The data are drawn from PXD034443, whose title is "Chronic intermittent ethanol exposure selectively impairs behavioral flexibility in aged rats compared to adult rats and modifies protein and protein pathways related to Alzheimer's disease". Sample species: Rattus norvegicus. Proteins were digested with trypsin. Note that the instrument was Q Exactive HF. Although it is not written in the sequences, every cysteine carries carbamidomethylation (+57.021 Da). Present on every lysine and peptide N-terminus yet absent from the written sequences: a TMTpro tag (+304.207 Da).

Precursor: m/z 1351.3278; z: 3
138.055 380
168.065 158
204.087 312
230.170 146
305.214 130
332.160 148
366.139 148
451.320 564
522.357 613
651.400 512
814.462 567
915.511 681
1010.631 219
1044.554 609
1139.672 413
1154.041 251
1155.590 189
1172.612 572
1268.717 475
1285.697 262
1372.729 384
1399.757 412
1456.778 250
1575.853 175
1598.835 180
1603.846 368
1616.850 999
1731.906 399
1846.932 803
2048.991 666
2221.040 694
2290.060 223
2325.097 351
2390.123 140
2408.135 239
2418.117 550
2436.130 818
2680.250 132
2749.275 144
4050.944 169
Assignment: CKLEEMGFQDSDGDSQPFSLQETYEAK
Certainty: 99%
Modified residues: only the fixed ones
Monoisotopic mass: 4050.9648 Da
Mass error: -0.8 ppm
Intensity explained: 87%
Backbone bonds with an ion: 20 of 26
Order not fixed by the main ion series: C1-L3, S11-D12, G13-D14, S15-Q16, P17-F18
Assigned peaks:
| m/z | ion |
|---|---|
| 305.214 | cleaved tag |
| 332.160 | int(PFS) |
| 451.320 | y1 |
| 522.357 | y2 |
| 651.400 | y3 |
| 814.462 | y4 |
| 915.511 | y5 |
| 1010.631 | b3 |
| 1044.554 | y6 |
| 1139.672 | b4 |
| 1155.590 | y7-NH3 |
| 1172.612 | y7 |
| 1268.717 | b5 |
| 1285.697 | y8 |
| 1372.729 | y9 |
| 1399.757 | b6 |
| 1456.778 | b7 |
| 1575.853 | a8 |
| 1598.835 | y11-H2O |
| 1603.846 | b8 |
| 1616.850 | y11 |
| 1731.906 | b9 |
| 1846.932 | b10 |
| 2048.991 | b12 |
| 2221.040 | b14 |
| 2290.060 | b15-H2O |
| 2408.135 | a16 |
| 2418.117 | b16-H2O |
| 2436.130 | b16 |
| 2680.250 | b18 |
| 2749.275 | b19-H2O |